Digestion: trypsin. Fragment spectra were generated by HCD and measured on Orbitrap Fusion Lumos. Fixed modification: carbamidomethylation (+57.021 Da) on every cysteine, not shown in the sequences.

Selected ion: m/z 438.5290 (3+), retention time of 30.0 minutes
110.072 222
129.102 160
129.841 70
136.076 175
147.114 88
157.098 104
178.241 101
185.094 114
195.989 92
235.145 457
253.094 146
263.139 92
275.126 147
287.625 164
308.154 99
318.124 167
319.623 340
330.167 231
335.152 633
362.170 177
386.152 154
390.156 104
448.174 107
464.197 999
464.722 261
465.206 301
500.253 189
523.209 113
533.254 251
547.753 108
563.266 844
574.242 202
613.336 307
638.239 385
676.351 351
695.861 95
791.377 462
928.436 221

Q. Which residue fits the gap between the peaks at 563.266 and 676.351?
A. The residue matching the gap of 113.085 is leucine or isoleucine (L/I), residue mass 113.084.

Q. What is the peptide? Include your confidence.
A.
1) TM[+15.9949]HHDIVECR - 0.99

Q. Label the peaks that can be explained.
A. 335.152 = y2 +CR, 464.197 = y3 +E, 563.266 = y4 +V, 676.351 = y5 +I, 791.377 = y6 +D, 928.436 = y7 +H, 464.722 = y7 2+, 533.254 = y8 2+ +H, 386.152 = b3 +TM[+15.9949]H, 523.209 = b4 +H, 638.239 = b5 +D, 319.623 = b5 2+, 318.124 = y2-NH3, 330.167 = y5-NH3 2+, 185.094 = b2-CH4SO, 574.242 = b5-CH4SO, 253.094 = internal-HD, 275.126 = internal-HH, 390.156 = internal-HHD, 110.072 = Imm-H

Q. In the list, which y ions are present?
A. y2, y3, y4, y5, y6, y7 and y8.